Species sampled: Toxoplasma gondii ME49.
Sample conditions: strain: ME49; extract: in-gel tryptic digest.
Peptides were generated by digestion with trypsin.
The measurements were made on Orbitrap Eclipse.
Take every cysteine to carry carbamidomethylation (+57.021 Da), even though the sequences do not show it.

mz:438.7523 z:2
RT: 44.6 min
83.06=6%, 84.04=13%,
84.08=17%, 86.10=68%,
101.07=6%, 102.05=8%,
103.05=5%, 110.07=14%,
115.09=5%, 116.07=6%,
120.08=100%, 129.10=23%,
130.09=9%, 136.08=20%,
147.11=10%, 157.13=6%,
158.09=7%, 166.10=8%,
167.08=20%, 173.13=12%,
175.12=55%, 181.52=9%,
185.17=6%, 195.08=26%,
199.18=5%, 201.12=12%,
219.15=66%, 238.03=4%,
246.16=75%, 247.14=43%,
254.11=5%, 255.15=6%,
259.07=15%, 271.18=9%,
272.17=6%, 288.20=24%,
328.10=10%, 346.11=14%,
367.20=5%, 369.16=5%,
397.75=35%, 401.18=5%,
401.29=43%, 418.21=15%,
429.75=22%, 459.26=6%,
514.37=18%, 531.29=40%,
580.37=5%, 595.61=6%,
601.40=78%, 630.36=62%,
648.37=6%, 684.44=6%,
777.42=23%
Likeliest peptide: VFVIGDAR
ID confidence: secure
PTMs: none
Monoisotopic mass: 875.4865 Da
Precursor mass error: +4.0 ppm
Cleavages seen: 6 of 7
Residues whose order the peaks leave open: G5-D6
Fragment annotation: 120.08 immonium F, 246.16 y2, 86.10 immonium L/I, 219.15 a2, 630.36 y6, 175.12 y1, 247.14 b2, 531.29 y5, 777.42 y7, 429.75 p-H2O^2, 418.21 y4, 158.09 y1-NH3, 401.18 y4-NH3